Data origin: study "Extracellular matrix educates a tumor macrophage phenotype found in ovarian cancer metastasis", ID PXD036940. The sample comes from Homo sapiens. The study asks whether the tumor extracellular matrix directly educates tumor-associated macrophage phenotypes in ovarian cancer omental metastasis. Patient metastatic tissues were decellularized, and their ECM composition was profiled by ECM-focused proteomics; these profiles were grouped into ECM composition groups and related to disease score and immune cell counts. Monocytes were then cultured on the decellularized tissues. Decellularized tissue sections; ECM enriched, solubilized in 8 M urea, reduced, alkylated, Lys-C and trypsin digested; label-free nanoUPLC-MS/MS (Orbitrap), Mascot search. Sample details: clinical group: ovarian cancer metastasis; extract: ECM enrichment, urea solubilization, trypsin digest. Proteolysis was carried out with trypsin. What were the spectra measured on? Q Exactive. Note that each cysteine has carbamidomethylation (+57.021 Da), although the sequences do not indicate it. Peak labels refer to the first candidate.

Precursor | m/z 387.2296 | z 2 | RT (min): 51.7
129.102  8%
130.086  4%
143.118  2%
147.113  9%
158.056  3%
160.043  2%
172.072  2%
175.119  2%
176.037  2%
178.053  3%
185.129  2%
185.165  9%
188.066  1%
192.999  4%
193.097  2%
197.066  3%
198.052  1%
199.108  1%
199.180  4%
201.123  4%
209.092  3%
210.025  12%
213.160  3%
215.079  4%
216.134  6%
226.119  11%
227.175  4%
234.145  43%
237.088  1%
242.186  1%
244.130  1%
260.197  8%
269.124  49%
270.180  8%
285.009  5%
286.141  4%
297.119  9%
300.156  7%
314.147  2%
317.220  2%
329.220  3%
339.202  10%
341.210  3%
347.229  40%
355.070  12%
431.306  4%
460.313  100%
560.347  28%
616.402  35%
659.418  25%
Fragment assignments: 147.113 -> y1 +K | 234.145 -> y2 +S | 347.229 -> y3 +L | 460.313 -> y4 +I | 616.402 -> y6 +GV | 158.056 -> b1 +[Carbamyl]-N | 215.079 -> b2 +G | 314.147 -> b3 +V | 129.102 -> y1-H2O | 130.086 -> y1-NH3 | 216.134 -> y2-H2O | 329.220 -> y3-H2O | 197.066 -> b2-H2O | 198.052 -> b2-NH3 | 297.119 -> b3-NH3 | 185.165 -> internal VI-CO | 199.180 -> internal IL-CO | 201.123 -> internal LS | 213.160 -> internal VI | 227.175 -> internal IL | 270.180 -> internal GVI
Call: [Carbamyl]-NGVILSK, fair, 80%
Neutral mass: 772.445 Da